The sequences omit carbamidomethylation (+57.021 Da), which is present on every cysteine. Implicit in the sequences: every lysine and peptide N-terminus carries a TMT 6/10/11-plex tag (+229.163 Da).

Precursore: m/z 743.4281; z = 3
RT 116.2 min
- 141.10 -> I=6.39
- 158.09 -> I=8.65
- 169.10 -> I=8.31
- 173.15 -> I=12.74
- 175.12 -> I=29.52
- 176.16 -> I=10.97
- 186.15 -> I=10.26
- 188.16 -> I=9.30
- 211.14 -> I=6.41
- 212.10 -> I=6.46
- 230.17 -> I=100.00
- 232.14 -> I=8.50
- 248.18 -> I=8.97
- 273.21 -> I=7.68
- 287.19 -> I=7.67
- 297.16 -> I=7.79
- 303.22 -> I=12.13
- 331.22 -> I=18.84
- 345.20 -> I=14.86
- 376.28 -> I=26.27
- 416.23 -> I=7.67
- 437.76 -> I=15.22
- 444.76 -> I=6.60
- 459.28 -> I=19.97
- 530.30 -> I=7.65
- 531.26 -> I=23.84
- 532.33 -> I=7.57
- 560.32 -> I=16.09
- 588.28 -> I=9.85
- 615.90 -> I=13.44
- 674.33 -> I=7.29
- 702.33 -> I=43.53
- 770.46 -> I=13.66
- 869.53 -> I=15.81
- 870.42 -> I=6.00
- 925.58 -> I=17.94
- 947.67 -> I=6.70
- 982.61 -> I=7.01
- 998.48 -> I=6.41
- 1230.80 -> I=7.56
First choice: DADGNPAQPWTIKK (firm)
Mods: only the fixed ones
Elemental formula: C92[13C]12H165N22[15N]3O28
Precursor mass error: +2.5 ppm
Matched intensity: 48%
Observed mass: 2227.262 Da
Annotation: cleaved tag 230.17 | b(5) 702.33 | y(1) 376.28 | b(3) 531.26 | b(1) 345.20 | y(6)++ 615.90 | b(4) 588.28 | int PAQ 297.16 | b(2) 416.23 | y(6) 1230.80 | a(5) 674.33 | y(4) 947.67 | b(8) 998.48 | b(7) 870.42

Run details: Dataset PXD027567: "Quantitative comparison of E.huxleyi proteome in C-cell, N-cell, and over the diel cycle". Species: Emiliania huxleyi. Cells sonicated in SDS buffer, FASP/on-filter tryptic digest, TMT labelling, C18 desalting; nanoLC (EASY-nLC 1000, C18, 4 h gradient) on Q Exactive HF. The protease used was trypsin. The peptide ions were fragmented by HCD; the mass spectrometer was Q Exactive HF.